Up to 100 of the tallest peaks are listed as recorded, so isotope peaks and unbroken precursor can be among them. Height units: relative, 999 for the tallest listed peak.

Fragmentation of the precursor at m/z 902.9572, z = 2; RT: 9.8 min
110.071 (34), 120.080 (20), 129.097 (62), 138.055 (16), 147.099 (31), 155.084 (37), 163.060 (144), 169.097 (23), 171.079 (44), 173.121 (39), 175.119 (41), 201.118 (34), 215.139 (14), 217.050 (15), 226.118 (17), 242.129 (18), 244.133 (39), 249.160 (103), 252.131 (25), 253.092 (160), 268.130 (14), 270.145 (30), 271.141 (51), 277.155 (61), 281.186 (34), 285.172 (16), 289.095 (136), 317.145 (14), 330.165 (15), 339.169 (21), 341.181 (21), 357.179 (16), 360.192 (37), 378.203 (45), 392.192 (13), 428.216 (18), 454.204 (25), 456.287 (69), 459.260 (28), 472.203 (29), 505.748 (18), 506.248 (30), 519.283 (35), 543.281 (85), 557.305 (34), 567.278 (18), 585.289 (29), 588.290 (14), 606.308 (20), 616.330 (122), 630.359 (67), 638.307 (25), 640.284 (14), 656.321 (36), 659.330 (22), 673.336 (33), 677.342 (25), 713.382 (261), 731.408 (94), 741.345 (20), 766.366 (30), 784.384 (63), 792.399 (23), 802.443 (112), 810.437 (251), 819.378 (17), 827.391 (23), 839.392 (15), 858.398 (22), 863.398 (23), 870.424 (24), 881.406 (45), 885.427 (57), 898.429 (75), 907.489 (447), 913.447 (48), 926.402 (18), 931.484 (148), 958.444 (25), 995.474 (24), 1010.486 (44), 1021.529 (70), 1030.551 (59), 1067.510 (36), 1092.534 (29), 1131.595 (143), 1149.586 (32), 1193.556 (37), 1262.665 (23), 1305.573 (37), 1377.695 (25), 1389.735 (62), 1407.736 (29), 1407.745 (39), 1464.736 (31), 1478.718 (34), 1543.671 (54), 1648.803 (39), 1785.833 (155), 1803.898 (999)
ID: APTASDLQNPPPPPSSTK (confidence 99%)
Molecular formula: C78H125N21O28; Theoretical neutral mass: 1803.9003 Da; Explained intensity: 30%; Bonds covered: 12 of 17; Order taken from the database: A1-P2, P14-K18
Assignments: 169.097: b2 | 252.131: b3-H2O | 270.145: b3 | 341.181: b4 | 357.179: int DLQ | 428.216: b5 | 472.203: int PTASD | 519.283: y5 | 567.278: int PPPSST | 585.289: int PTASDL | 616.330: y6 | 638.307: b7-H2O | 656.321: b7 | 713.382: y7 | 766.366: b8-H2O | 784.384: b8 | 810.437: y8 | 881.406: b9-NH3 | 898.429: b9 | 907.489: y9 | 995.474: b10 | 1021.529: y10 | 1092.534: b11 | 1149.586: y11 | 1262.665: y12 | 1377.695: y13 | 1464.736: y14

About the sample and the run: Proteins were subjected to digestion with trypsin.